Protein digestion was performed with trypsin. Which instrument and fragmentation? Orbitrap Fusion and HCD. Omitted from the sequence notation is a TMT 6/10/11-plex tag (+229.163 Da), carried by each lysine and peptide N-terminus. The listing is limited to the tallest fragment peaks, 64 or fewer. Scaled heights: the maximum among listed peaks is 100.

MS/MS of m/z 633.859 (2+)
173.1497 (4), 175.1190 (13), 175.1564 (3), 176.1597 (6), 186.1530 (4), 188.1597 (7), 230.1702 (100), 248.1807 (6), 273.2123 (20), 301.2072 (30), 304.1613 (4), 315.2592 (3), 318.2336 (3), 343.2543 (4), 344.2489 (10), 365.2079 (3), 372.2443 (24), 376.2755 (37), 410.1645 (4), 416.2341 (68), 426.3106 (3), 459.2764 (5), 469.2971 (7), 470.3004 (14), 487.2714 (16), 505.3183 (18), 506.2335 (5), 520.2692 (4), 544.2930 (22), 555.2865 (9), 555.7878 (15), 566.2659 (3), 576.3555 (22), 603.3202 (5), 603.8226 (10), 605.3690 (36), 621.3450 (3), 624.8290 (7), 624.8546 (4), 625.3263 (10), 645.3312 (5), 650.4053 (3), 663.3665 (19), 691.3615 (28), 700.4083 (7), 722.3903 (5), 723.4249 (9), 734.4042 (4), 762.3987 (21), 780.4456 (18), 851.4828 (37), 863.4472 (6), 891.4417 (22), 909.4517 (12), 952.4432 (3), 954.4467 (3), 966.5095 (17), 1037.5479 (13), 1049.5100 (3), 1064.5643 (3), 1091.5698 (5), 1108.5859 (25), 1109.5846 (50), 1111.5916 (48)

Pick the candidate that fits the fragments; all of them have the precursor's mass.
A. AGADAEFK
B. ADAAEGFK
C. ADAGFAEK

Candidate C: ADAGFAEK. b and y ions with a match: 6 for A, 8 for B and 14 for C.

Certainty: 99%
Peak annotations: cleaved tag at 230.1702, a1+ at 273.2123, b1+ at 301.2072, y1+ at 376.2755, b2+ at 416.2341, a3+ at 459.2764, b3+ at 487.2714, y2+ at 505.3183, b4+ at 544.2930, y3+ at 576.3555, precursor-H2O++ at 624.8546, a5+ at 663.3665, b5+ at 691.3615, y4+ at 723.4249, a6+ at 734.4042, b6+ at 762.3987, y5+ at 780.4456, y6+ at 851.4828, a7+ at 863.4472, b7+ at 891.4417, y7+ at 966.5095